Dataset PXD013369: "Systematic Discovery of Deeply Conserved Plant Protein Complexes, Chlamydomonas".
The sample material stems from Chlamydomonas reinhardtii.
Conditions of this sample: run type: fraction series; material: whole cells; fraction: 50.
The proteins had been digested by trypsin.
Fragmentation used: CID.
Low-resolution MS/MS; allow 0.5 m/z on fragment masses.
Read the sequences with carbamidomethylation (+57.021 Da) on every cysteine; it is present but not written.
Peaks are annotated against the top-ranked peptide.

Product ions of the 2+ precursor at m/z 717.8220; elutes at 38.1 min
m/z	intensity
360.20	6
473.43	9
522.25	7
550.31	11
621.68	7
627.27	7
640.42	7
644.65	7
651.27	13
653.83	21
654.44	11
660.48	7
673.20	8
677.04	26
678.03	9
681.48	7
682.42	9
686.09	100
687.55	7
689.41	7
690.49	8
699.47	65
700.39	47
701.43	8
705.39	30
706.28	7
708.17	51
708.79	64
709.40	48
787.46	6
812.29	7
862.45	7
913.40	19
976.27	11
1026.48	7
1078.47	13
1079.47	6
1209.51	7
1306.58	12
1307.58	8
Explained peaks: {"y4+": 640.42, "y10++": 653.83, "p-H2O++": 708.79, "y5+": 787.46, "y8+": 1078.47, "y8+ isotope": 1079.47, "y9+": 1209.51, "y10+": 1306.58, "y10+ isotope": 1307.58}
Peptide call: KPMGAYM[Oxidation]WFCK (secure, 99%)
PTMs: oxidation on M7
Monoisotopic mass: 1433.6294 Da
Precursor mass error: +0.0 ppm
Share of listed intensity explained: 20%
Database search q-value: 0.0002
Protein: HMG box domain-containing protein (CHLRE_11g480950v5, A0A2K3D8P5)
Residues: 81-91
Neutral mass: 1433.629 Da